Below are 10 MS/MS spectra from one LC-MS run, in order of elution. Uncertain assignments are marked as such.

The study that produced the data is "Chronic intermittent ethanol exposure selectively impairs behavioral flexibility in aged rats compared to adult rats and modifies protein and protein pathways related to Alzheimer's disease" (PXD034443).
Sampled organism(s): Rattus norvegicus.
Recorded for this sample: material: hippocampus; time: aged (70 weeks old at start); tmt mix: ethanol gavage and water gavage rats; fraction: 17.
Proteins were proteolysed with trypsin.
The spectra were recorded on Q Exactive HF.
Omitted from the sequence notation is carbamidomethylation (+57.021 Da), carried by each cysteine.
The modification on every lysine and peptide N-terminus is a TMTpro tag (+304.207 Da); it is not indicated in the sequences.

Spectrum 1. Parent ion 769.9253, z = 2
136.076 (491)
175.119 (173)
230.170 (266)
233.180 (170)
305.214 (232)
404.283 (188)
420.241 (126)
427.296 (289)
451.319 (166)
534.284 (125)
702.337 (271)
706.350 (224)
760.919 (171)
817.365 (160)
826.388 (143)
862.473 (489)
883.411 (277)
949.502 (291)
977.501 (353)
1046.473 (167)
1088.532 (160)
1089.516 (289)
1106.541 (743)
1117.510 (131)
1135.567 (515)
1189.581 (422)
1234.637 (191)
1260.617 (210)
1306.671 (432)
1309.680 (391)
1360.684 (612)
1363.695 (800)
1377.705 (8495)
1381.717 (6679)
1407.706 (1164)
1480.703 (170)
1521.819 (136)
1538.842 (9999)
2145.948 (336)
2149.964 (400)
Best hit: unidentified

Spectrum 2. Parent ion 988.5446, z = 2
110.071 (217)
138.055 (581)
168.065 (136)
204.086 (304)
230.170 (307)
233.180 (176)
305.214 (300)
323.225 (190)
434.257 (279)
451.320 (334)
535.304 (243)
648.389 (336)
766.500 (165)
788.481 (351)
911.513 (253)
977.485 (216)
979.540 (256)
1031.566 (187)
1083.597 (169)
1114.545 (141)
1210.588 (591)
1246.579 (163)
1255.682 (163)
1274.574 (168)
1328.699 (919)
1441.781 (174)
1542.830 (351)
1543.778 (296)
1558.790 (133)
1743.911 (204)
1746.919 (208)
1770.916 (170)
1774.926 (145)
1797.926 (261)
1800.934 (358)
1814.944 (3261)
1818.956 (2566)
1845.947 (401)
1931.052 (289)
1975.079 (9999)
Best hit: ETLPAEQDLTTK + a sodium ion in place of a proton (+21.982 Da) (site open)
Est. probability: 0.40
Fragment ions:
y1 451.320
y4 766.500
y6 1031.566
y9 1328.699
y10 1441.781
y11 1542.830
b1 434.257
b2 535.304
b3 648.389
b8 1210.588
precursor-H2O^2 979.540
intact tag 305.214

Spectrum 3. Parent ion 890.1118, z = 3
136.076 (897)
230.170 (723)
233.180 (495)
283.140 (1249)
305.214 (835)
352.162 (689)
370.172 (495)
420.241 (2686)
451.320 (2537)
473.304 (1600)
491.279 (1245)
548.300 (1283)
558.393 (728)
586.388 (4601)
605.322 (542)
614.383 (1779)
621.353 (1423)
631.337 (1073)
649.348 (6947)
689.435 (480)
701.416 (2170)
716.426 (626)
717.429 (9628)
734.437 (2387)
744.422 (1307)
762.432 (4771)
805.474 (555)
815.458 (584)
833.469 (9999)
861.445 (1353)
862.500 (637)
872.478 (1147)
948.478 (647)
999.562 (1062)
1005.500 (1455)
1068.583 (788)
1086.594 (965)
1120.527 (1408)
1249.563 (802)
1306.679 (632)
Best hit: PAIMPGQSYGLEDGSCSYK
Est. probability: 0.99
Fragment ions:
y1 451.320
y2 614.383
y3 701.416
y4 861.445
y5 948.478
y6 1005.500
y7 1120.527
y8 1249.563
b2 473.304
b3 586.388
b4 717.429
b7 999.562
b8 1086.594
b10 1306.679
b8-H2O 1068.583
a3 558.393
a4 689.435
internal PGQ 283.140
internal PGQS 370.172
imm. Y 136.076
intact tag 305.214

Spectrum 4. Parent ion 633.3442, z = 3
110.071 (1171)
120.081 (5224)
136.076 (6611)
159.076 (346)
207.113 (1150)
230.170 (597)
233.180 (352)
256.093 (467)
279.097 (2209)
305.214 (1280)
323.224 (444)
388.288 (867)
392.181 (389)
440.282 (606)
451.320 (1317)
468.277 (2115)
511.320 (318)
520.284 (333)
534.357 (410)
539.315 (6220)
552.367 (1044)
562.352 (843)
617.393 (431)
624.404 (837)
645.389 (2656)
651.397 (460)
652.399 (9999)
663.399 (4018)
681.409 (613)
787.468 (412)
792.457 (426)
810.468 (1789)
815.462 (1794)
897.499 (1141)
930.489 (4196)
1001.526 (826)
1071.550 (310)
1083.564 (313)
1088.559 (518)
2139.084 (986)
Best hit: no confident match

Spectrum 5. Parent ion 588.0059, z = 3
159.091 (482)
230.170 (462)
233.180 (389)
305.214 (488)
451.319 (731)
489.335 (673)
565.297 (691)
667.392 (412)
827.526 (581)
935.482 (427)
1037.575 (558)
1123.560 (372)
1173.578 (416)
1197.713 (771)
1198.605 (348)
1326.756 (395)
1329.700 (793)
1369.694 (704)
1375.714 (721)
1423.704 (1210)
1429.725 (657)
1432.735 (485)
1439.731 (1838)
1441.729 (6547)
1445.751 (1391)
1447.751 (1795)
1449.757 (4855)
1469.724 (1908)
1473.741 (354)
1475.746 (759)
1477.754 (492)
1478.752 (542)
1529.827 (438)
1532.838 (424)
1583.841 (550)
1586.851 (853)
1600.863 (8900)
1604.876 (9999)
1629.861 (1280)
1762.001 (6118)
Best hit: unknown

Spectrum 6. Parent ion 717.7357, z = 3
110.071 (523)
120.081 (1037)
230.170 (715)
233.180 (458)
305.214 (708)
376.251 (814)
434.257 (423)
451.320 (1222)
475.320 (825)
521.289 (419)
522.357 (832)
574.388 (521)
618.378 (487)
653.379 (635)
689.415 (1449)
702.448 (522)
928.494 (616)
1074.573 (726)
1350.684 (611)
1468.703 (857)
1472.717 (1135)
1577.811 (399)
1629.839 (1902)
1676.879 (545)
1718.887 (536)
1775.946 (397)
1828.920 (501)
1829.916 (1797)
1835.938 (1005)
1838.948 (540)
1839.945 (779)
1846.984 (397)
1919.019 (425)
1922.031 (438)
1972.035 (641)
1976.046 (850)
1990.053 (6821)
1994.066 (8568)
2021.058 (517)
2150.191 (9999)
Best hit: AVVQVFEGTSGIDAK plus a sodium ion in place of a proton (+21.982 Da), site not determined
Est. probability: 0.90
Fragment ions:
y1 451.320
y2 522.357
y10 1350.684
y12 1577.811
y13 1676.879
y14 1775.946
b1 376.251
b2 475.320
b3 574.388
b4 702.448
b13 1629.839
imm. F 120.081
intact tag 305.214

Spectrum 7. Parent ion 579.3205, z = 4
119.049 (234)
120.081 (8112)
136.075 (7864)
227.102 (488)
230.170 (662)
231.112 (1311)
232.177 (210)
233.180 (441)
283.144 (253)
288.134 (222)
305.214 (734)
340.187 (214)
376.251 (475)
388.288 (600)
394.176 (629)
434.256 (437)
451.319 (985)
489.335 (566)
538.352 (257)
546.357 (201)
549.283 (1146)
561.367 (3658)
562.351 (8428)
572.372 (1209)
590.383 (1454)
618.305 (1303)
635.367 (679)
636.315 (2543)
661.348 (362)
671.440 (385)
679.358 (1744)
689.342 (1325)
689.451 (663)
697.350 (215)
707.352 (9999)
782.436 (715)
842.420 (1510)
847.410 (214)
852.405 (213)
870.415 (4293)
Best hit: ALTVPELTQQM(ox)FD(-h2o)SK
Est. probability: 0.60
Lower-ranked matches: ALTVPELTQQM(ox)FDS(-h2o)K, 0.10
Same sequence; the site is what is uncertain.
Fragment ions for the first candidate:
y1 451.319
y2 538.352
y3 635.367
y4 782.436
b1 376.251
b2 489.335
b3 590.383
b4 689.451
b3-H2O 572.372
b4-H2O 671.440
internal PEL 340.187
internal PELTQQ 697.350
imm. F 120.081
intact tag 305.214

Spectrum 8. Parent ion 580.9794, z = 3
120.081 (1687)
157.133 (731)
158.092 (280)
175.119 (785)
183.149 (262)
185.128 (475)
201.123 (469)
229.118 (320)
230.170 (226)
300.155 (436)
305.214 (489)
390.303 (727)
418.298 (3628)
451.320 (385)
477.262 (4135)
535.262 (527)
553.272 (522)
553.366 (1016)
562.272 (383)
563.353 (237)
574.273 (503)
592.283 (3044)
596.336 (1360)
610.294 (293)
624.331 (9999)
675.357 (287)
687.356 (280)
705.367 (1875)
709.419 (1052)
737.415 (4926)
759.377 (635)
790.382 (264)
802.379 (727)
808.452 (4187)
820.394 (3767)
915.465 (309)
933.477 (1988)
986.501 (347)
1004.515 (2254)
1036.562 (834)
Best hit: GDFIALDLGGS(-h2o)SFR
Est. probability: 0.40
Lower-ranked matches: GDFIALDLGGSS(-h2o)FR, 0.40
Same sequence; the site is what is uncertain.
Fragment ions for the first candidate:
y1 175.119
y5 535.262
y6 592.283
y7 705.367
y8 820.394
y9 933.477
y10 1004.515
b2 477.262
b3 624.331
b4 737.415
b5 808.452
b7 1036.562
y1-NH3 158.092
y6-H2O 574.273
y7-H2O 687.356
y8-H2O 802.379
y9-H2O 915.465
y10-H2O 986.501
a3 596.336
a4 709.419
internal IA-CO 157.133
internal IA 185.128
internal LD-CO 201.123
internal LD 229.118
internal ALD 300.155
imm. F 120.081
intact tag 305.214

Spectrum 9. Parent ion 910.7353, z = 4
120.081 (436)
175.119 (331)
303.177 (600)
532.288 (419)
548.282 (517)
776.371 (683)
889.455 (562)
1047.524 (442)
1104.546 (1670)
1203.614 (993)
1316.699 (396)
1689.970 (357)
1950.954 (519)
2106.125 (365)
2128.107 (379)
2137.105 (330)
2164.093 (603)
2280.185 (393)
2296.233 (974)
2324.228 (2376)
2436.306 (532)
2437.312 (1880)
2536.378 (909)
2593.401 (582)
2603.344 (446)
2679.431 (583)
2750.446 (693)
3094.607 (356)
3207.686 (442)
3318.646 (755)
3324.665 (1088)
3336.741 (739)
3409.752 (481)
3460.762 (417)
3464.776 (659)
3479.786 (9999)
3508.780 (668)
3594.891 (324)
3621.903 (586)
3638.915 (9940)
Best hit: ELLTEFGYKGEETPVIVGSALCALEQR, carrying a sodium ion in place of a proton (+21.982 Da) at an undetermined site
Est. probability: 0.40
Fragment ions:
y1 175.119
y2 303.177
y6 776.371
y7 889.455
y9 1047.524
y10 1104.546
y11 1203.614
y12 1316.699
y18 1950.954
y21 2603.344
b9 1689.970
b13 2128.107
b15 2324.228
b16 2437.312
b17 2536.378
b18 2593.401
a15 2296.233
imm. F 120.081

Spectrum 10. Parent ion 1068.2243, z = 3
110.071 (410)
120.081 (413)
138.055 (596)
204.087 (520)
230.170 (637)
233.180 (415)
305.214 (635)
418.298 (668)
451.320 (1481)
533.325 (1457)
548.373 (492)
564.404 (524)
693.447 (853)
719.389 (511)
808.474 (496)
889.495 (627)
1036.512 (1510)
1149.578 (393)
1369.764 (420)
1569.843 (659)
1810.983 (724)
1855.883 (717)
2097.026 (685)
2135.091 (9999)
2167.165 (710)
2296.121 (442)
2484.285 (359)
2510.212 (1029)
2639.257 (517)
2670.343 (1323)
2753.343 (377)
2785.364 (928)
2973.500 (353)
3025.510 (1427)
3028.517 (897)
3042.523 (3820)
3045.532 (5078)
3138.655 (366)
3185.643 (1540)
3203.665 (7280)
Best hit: LDGETTDLQDQIAELQAQVDELK with a sodium ion in place of a proton (+21.982 Da); the site is not settled
Est. probability: 0.90
Fragment ions:
y1 451.320
y2 564.404
y3 693.447
y4 808.474
y11 1569.843
y13 1810.983
y16 2167.165
y19 2484.285
y21 2670.343
y22 2785.364
b1 418.298
b2 533.325
b4 719.389
b7 1036.512
b14 1855.883
b16 2097.026
b18 2296.121
b20 2510.212
b21 2639.257
intact tag 305.214